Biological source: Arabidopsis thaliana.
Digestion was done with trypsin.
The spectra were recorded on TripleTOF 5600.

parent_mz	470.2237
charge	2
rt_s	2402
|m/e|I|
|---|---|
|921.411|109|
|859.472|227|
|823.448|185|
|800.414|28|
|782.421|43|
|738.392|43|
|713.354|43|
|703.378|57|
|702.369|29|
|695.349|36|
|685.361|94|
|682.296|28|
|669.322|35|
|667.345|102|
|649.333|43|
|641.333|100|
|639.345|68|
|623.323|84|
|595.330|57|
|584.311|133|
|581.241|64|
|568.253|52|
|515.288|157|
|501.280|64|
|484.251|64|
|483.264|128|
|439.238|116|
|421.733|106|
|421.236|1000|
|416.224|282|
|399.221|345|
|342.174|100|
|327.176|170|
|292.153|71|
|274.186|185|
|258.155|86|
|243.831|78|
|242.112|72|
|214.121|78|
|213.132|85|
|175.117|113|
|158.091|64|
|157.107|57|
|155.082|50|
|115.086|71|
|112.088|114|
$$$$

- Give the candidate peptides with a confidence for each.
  {"RTS(+79.97)VGPSR": "confident"}

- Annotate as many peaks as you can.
  112.088 -> imm R-NH3, 155.082 -> internal GP, 157.107 -> y1-H2O, 158.091 -> y1-NH3, 175.117 -> y1, 242.112 -> internal GPS, 258.155 -> b2, 327.176 -> b3-H3PO4, 342.174 -> y3-NH3, 416.224 -> y4, 421.236 -> precursor-H3PO4²⁺, 483.264 -> b5-H3PO4, 515.288 -> y5, 581.241 -> b5, 584.311 -> y6-H3PO4, 667.345 -> b7-H3PO4, 682.296 -> y6, 685.361 -> y7-H3PO4

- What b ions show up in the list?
  b2 and b5.

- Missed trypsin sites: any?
  The peptide has 1, after R1.